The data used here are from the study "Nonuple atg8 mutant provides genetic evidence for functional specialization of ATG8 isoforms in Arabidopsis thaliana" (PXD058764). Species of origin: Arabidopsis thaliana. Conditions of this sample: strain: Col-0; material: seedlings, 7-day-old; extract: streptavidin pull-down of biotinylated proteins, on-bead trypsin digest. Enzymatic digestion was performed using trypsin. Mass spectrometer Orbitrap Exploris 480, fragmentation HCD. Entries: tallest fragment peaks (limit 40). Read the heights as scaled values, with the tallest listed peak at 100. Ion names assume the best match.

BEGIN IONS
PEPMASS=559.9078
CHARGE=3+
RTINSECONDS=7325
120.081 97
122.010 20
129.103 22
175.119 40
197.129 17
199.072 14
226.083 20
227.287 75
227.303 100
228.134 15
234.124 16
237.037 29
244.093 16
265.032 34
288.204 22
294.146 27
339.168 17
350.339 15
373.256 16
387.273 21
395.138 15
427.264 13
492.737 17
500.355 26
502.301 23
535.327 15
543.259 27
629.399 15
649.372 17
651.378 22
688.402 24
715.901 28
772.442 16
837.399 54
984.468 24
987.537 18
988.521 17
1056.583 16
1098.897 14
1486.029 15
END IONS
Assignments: F immonium = 120.081, y(1) = 175.119, b(2)-H2O = 226.083, b(2) = 244.093, b(3)-H2O = 339.168, y(3) = 373.256, y(7)^2+ = 492.737, y(4) = 502.301, y(8)^2+ = 543.259, y(5) = 688.402, y(6) = 837.399, y(7) = 984.468
Sequence: ENLC[+45.9877]STFC[+45.9877]K[+58.0055]EVVR (prob. 0.75)